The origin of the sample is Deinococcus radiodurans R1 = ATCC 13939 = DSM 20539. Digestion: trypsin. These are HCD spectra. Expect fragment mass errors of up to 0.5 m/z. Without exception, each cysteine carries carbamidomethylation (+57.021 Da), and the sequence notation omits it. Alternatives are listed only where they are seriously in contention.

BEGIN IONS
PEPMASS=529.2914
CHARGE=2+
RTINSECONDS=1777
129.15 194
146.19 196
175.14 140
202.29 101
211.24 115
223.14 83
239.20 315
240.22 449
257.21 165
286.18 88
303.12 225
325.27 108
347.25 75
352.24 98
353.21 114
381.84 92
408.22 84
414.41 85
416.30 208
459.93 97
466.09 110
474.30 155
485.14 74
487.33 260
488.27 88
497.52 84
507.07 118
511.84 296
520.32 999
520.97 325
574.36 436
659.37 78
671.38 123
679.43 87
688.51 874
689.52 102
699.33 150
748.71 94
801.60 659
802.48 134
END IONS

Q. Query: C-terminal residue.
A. Arginine, R.

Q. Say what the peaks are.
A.
- y1, 175.14
- y2, 303.12
- y3, 416.30
- y4, 487.33
- y5, 574.36
- y6, 688.51
- y7, 801.60
- b2, 257.21
- y2-NH3, 286.18
- y6-NH3, 671.38
- b2-H2O, 239.20
- b2-NH3, 240.22
- b3-H2O, 352.24
- b3-NH3, 353.21
- precursor-H2O++, 520.32
- y4 13C, 488.27
- y6 13C, 689.52
- y7 13C, 802.48

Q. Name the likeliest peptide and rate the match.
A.
1. QQINSALQR | 99%

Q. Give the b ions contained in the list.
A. b2.

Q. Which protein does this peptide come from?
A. First mannosyl transferase (DR_A0040, Q9RZB4), residues 354 to 362.

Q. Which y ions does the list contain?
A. y1, y2, y3, y4, y5, y6 and y7.

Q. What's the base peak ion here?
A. The m/z 520.32 peak is precursor-H2O++, meaning the whole peptide after loss of water.